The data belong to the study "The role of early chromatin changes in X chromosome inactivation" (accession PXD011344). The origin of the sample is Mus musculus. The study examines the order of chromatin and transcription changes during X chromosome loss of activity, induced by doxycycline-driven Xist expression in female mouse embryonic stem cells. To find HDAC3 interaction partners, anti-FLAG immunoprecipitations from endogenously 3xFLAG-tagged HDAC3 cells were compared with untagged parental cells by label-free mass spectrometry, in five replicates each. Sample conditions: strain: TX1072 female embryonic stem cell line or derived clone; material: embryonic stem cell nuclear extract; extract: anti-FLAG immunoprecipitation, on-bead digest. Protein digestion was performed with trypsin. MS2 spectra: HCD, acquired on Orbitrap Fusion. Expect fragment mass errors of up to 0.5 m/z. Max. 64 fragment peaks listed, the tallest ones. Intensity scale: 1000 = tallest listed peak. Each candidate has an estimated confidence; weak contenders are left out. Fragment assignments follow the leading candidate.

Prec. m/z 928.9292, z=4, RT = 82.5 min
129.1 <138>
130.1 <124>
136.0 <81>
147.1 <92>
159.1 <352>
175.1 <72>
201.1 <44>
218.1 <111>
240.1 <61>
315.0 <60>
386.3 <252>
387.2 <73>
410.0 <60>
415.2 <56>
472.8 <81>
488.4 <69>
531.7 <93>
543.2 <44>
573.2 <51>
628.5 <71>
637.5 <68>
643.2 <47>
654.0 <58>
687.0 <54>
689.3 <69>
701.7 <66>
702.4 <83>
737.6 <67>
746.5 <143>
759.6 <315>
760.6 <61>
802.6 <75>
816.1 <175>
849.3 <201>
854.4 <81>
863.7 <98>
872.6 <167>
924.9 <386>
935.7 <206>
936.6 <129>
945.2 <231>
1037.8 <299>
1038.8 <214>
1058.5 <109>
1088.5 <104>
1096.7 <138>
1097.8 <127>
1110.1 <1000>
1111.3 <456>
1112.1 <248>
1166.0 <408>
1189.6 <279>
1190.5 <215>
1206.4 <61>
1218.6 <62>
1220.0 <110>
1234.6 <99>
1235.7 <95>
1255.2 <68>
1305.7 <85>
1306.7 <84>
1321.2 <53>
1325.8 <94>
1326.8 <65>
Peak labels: 147.1 is y1, 218.1 is y2, 386.3 is y4, 410.0 is y7(2+), 531.7 is y9(2+), 1234.6 is y11, 1305.7 is y12, 746.5 is y13(2+), 1220.0 is y21(2+), 415.2 is b3, 472.8 is b7(2+), 637.5 is b10(2+), 759.6 is b12(2+), 816.1 is b13(2+), 872.6 is b14(2+), 1037.8 is b17(2+), 1325.8 is b22(2+), 1166.0 is b29(3+), 201.1 is y2-17, 935.7 is b16-18(2+), 129.1 is a1 or y1-18, 159.1 is imm(W), 1235.7 is y11 13C, 1306.7 is y12 13C
Proposed sequence: REEFRPEAEEEDIIGSWFWAGDEDRFEPAAK picked at isotope +1
Confidence: 85%
Close rivals: something else 15%
Mods: none
Formula: C166H235N43O55
Calculated monoisotopic mass: 3710.6914 Da
Protein match: G-protein coupled receptor-associated sorting protein 1 (Gprasp1, Q5U4C1)
Position in protein: 763-793
Taxon: Mus musculus
Observed mass: 3711.688 Da (M+1 peak)
Residues the ladder does not order: R1-E3, F4-E7, A8-E10, E11-D12, G15-W17, G21-D22, E23-D24, R25-E27, P28-A29